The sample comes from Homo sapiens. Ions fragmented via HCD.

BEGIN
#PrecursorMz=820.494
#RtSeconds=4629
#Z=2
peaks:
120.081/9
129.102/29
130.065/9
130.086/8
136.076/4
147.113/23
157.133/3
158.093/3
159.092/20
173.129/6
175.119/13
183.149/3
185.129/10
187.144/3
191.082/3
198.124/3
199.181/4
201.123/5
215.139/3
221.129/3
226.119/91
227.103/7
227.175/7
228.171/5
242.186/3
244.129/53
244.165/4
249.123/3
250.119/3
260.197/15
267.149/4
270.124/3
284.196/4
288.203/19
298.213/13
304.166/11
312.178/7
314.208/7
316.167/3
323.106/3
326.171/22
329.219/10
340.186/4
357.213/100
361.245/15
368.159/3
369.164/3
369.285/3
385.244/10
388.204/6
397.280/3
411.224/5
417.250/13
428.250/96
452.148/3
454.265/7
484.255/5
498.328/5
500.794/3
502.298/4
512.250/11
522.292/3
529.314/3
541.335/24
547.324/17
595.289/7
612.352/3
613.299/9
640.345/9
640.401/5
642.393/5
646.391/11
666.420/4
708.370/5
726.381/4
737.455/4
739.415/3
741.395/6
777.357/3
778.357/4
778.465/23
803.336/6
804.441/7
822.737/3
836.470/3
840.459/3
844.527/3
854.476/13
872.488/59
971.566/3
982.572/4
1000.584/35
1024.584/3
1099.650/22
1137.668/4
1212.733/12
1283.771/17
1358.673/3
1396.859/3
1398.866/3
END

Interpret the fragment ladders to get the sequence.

A precursor at m/z 820.494 with charge 2+ means a neutral mass of 1638.973 Da.

With water plus a proton (19.018) as the starting point, the y ladder from the C-terminus reads:
y1 147.113: +128.095 = K
y2 260.197: +113.084 = L/I
y3 361.245: +101.048 = T
y4 547.324: +186.079 = W
y5 646.391: +99.067 = V
y7 872.488: +226.097 = a gap that could be E + P
y8 1000.584: +128.096 = K
y9 1099.650: +99.066 = V
y10 1212.733: +113.083 = L/I
y11 1283.771: +71.038 = A
y12 1396.859: +113.088 = L/I
Last y ion to MH+: 243.12 = a gap that could be D + K, or R + S

The b ions, taken from the N-terminus, build up from a proton (1.007):
b2 244.129: +243.122 = a gap that could be D + K, or R + S
b3 357.213: +113.084 = L/I
b4 428.250: +71.037 = A
b5 541.335: +113.085 = L/I
b6 640.401: +99.066 = V

Combined: [243.122 Da]LALVK[226.097 Da]VWTLK. These steps give only the mass of each gap. Each L may be isoleucine.

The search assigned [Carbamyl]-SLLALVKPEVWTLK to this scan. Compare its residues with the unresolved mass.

[Carbamyl]-SL weighs 243.122, for the gap of 243.122.
PE weighs 226.095, for the gap of 226.097.
Its calculated mass is 1638.971 Da, and the precursor gives 1638.973.

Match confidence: very high, 99%
What each peak is: 357.213 b3+; 428.250 b4+; 226.119 b2-H2O+; 872.488 y7+; 244.129 b2+; 1000.584 y8+; 129.102 y1-H2O+; 541.335 b5+; 147.113 y1+; 326.171 int(PEV); 1099.650 y9+; 159.092 imm(W); 547.324 y4+; 1283.771 y11+; 260.197 y2+; 361.245 y3+; 298.213 int(LLA); 854.476 y7-H2O+; 1212.733 y10+; 512.250 int(PEVW); 646.391 y5+; 185.129 int(LA); 329.219 a3+; 613.299 int(PEVWT); 130.086 y1-NH3+; 454.265 int(VKPE); 227.103 int(PE); 227.175 int(LL); 228.171 int(VK); 642.393 y11++; 640.401 b6+; 199.181 int(LL-CO); 284.196 int(ALV); 982.572 y8-H2O+; 726.381 int(PEVWTL); 242.186 y2-H2O+; 1396.859 y12+; 397.280 int(LALV); 529.314 y4-H2O+; 157.133 int(LA-CO); 215.139 int(TL); 187.144 int(TL-CO); 500.794 y8++